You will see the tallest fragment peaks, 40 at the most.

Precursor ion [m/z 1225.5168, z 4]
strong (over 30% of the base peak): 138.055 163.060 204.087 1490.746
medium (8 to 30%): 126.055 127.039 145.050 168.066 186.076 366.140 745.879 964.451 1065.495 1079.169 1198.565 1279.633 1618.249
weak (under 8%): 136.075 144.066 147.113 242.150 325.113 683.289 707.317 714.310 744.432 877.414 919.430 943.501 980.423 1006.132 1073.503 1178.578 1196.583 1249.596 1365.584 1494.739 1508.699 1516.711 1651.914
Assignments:
y1	147.113
y7	877.414
y8	964.451
y9	1065.495
y10	1178.578
y11	1279.633
b7	714.310
b12	1365.584
HexNAc fragment	138.055
HexNAc fragment	144.066
HexNAc-2H2O	168.066
HexNAc-H2O	186.076
HexNAc	204.087
HexHexNAc	366.140
Y1^3	1079.169
Y0^2	1516.711
Y1^2	1618.249
Y immonium	136.075
Top candidate: TPQNSADC[Carbamidomethyl]TYNLSSTLTLTSTQYNSHK carrying about 1867 Da of N-glycan of unsettled composition
Match probability: 0.90
Precursor neutral mass: 4898.038 Da

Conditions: Species listed for the study: Homo sapiens and Mus musculus. Recorded for this sample: strain: SH-SY5Y; material: SH-SY5Y cells differentiated into neurons; genotype: SACS knockout; treatment: anti-sacsin immunoprecipitation; extract: sacsin immunoprecipitation eluate; method: Q Exactive HF. Digestion protease: trypsin. MS/MS fragmentation: HCD.